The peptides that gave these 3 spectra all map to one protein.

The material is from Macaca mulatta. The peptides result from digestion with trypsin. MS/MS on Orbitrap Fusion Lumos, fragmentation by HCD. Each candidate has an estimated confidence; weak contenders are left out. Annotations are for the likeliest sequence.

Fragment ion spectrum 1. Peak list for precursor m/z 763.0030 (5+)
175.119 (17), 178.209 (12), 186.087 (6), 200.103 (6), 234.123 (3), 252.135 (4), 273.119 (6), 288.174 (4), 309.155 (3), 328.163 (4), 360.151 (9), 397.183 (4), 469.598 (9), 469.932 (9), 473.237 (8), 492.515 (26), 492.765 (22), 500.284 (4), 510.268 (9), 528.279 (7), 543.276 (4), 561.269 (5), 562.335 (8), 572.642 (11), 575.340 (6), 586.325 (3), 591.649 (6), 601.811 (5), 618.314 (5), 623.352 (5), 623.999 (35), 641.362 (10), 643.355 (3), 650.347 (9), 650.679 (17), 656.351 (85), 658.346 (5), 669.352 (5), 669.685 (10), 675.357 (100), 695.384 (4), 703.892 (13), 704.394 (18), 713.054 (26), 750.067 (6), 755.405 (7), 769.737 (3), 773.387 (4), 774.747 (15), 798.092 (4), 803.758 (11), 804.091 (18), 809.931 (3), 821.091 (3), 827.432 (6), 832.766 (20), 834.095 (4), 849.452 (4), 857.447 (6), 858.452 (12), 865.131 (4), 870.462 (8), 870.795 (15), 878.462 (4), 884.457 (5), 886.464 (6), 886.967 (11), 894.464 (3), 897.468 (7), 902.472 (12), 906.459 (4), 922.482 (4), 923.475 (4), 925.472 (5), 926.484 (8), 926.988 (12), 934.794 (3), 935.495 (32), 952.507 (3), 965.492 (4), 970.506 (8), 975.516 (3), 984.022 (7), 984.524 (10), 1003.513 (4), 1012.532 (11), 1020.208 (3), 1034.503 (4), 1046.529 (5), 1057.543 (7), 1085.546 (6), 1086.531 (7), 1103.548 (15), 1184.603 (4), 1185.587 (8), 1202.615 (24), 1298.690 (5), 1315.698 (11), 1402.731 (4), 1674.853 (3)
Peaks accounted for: 175.12 = y1 +R, 575.34 = y4 +PFR, 288.17 = y4++, 562.34 = y9++, 703.89 = y12++ +APD, 469.60 = y12+++, 809.93 = y14++ +PD, 858.45 = y15++ +P, 572.64 = y15+++, 886.97 = y16++ +G, 591.65 = y16+++, 935.50 = y17++ +P, 624.00 = y17+++, 984.02 = y18++ +P, 656.35 = y18+++, 1012.53 = y19++ +G, 675.36 = y19+++, 713.05 = y20+++ +L, 774.75 = y22+++ +GQ, 803.76 = y23+++ +S, 832.77 = y24+++ +S, 870.46 = y25+++ +L, 922.48 = y27+++ +GV, 970.51 = y29+++ +GS, 1057.54 = y31+++ +NF, 200.10 = b3 +AGA, 328.16 = b5 +AG, 528.28 = b7 +SL, 641.36 = b8 +L, 755.41 = b9 +N, 902.47 = b10 +F, 1046.53 = b12 +GS, 1103.55 = b13 +G, 1202.62 = b14 +V, 1315.70 = b15 +L, 1402.73 = b16 +S, 1674.85 = b19 +SGQ, 849.45 = y15-H2O++, 878.46 = y16-NH3++, 926.48 = y17-H2O++, 926.99 = y17-NH3++, 975.52 = y18-NH3++, 397.18 = b6-H2O, 510.27 = b7-H2O, 623.35 = b8-H2O, 884.46 = b10-H2O, 1085.55 = b13-H2O, 1086.53 = b13-NH3, 1184.60 = b14-H2O, 1185.59 = b14-NH3, 500.28 = a7, 186.09 = int(GQ), 252.14 = int(GPP), 273.12 = int(SGQ), 309.16 = int(GPPG), 360.15 = int(SSGQ), 561.27 = int(PPGPPD), 469.93 = y12+++ iso1, 704.39 = y12++ iso1, 804.09 = y23+++ iso1, 870.80 = y25+++ iso1, 984.52 = y18++ iso1
Peptide call: AGAAGSLLNFGSGVLSSGQLGPPGPPDAPDRAALHPFRR
Posterior probability: 99%
Other candidates: none in contention

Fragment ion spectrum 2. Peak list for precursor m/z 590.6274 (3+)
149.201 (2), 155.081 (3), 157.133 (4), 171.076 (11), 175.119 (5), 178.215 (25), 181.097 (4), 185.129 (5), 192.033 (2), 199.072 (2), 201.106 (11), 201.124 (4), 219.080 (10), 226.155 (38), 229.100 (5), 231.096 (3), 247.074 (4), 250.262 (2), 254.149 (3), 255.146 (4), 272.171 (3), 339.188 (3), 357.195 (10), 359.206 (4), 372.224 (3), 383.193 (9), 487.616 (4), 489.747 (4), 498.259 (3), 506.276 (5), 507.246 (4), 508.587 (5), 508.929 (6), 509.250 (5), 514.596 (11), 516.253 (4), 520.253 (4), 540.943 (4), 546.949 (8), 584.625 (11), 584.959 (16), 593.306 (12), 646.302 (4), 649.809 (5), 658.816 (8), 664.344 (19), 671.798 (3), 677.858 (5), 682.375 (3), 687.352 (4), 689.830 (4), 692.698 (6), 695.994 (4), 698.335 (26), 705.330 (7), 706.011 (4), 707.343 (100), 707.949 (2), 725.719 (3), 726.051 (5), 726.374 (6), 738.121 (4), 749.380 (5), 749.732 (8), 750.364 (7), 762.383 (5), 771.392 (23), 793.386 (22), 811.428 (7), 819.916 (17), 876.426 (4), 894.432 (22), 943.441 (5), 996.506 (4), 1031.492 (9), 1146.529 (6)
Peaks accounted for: 175.12 = y1 +R, 272.17 = y2 +P, 359.21 = y3 +S, 506.28 = y4 +F, 593.31 = y5 +S, 664.34 = y6 +A, 793.39 = y7 +E, 894.43 = y8 +T, 1031.49 = y9 +H, 516.25 = y9++, 1146.53 = y10 +D, 658.82 = y12++ +GL, 707.34 = y13++ +P, 771.39 = y14++ +K, 514.60 = y14+++, 819.92 = y15++ +P, 546.95 = y15+++, 229.10 = b2 +MP, 357.20 = b3 +K, 255.15 = y2-NH3, 507.25 = y9-H2O++, 649.81 = y12-H2O++, 698.34 = y13-H2O++, 762.38 = y14-H2O++, 339.19 = b3-H2O, 201.11 = a2, 584.63 = p-H2O+++, 584.96 = p-NH3+++, 155.08 = int(PG), 226.16 = int(PK), 231.10 = int(TE), 383.19 = int(PGLD), 520.25 = int(PGLDH)
Peptide call: MPKPGLDHTEASFSPR
Posterior probability: 99%
Other candidates: none in contention

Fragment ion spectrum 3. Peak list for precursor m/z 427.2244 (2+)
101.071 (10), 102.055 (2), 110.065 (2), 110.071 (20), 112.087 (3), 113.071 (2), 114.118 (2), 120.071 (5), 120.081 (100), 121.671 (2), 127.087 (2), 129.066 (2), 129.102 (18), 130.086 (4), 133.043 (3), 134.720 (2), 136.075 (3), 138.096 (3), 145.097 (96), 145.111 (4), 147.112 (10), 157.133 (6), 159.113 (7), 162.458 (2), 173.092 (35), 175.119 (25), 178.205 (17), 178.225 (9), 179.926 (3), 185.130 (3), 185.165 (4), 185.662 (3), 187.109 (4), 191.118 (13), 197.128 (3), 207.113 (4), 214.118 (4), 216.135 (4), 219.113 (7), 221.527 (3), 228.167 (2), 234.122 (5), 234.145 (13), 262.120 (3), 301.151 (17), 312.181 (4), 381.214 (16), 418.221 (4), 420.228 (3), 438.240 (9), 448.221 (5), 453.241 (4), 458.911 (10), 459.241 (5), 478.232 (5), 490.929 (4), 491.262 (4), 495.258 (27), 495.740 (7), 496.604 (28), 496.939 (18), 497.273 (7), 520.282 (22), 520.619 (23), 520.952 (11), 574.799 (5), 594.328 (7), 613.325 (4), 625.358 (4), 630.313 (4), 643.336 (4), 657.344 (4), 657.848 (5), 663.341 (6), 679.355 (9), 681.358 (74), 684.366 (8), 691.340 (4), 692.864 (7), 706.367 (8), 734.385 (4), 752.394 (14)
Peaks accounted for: 147.11 = y1 +K, 234.15 = y2 +S, 381.21 = y3 +F, 495.26 = y4 +N, 594.33 = y5 +V, 681.36 = y6 +S, 752.39 = y7 +A, 173.09 = b2 +TA, 129.10 = y1-H2O, 130.09 = y1-NH3, 216.14 = y2-H2O, 478.23 = y4-NH3, 663.34 = y6-H2O, 734.39 = y7-H2O, 145.10 = a2, 418.22 = p-H2O++, 159.11 = int(SV-CO), 187.11 = int(SV), 214.12 = int(VN), 234.12 = int(NF-CO), 262.12 = int(NF), 301.15 = int(SVN), 448.22 = int(SVNF), 120.08 = imm. F
Peptide call: TASVNFSK
Posterior probability: 99%
Other candidates: none in contention

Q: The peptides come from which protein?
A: Inter-alpha-trypsin inhibitor heavy chain 4 (ITIH4, F7GAG4).

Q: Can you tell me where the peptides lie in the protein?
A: MPKPGLDHTEASFSPR (634-649), TASVNFSK (658-665), AGAAGSLLNFGSGVLSSGQLGPPGPPDAPDRAALHPFRR (666-704).

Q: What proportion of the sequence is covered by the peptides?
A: Residue count: 63 covered of 977 total (6%).